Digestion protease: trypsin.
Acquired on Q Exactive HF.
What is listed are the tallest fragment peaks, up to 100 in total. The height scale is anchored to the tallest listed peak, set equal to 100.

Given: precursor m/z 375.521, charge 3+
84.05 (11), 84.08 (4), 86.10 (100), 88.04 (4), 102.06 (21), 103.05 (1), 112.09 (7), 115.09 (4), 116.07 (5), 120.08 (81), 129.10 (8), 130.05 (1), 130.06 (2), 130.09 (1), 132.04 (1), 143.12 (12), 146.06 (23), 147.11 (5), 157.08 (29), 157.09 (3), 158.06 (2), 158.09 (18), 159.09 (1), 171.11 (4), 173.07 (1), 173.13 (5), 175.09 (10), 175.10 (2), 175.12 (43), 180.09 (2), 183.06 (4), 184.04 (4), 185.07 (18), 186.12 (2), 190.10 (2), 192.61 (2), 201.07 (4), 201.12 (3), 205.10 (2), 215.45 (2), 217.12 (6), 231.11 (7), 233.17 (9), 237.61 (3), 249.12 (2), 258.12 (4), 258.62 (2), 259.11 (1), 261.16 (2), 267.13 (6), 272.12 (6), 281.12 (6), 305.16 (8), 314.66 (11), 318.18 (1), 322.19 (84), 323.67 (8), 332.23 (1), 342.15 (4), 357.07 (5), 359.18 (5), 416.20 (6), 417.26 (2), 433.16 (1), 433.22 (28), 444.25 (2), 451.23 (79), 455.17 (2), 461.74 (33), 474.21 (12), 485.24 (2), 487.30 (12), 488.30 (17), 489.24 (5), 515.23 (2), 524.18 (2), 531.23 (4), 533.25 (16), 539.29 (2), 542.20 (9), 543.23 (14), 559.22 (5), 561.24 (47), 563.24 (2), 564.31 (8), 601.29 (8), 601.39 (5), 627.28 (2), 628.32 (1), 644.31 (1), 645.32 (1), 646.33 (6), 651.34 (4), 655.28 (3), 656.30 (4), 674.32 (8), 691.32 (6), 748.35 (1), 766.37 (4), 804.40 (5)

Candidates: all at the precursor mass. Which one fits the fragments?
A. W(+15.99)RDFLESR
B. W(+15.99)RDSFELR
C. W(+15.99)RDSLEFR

C
Tally of matched b and y ions: 8 for A, 11 for B and 14 for C.

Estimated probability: 0.90
Ion assignments: imm. L/I = 86.10, y2 = 322.19, imm. F = 120.08, y3 = 451.23, b4 = 561.24, y1 = 175.12, y7++ = 461.74, y3-H2O = 433.22, imm. E = 102.06, y1-NH3 = 158.09, a4 = 533.25, b4-H2O = 543.23, b3 = 474.21, imm. E-H2O = 84.05, a1 = 175.09, y2-NH3 = 305.16, b5 = 674.32, y4 = 564.31, imm. R-NH3 = 112.09, y3-H2O++ = 217.12, b4++ = 281.12, b4-H2O++ = 272.12, b2 = 359.18, internal SL-CO = 173.13, y5 = 651.34, y6 = 766.37, b2-NH3 = 342.15, imm. D = 88.04, b3++ = 237.61, internal SL = 201.12, b2++ = 180.09, imm. W = 159.09